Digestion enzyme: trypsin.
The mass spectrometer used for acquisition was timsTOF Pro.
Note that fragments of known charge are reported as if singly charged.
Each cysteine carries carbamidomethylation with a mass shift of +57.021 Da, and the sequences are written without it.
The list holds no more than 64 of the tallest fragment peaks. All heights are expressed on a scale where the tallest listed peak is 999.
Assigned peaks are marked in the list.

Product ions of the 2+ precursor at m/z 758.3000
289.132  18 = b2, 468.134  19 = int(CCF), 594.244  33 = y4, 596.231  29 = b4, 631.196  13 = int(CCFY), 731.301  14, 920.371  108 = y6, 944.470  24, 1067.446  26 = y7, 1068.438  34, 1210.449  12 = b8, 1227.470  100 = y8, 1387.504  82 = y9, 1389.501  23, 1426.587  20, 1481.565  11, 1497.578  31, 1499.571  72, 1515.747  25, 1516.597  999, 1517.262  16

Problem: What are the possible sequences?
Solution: KCCFYYCQMR
Probability: 0.99

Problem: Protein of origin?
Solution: WAP four-disulfide core domain protein 15A (Wfdc15a, Q8BH89), residues 62 to 71.

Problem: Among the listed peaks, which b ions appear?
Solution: b2, b4 and b8.

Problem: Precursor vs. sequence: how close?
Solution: m/z (calc) = 758.3036; error = -4.8 ppm.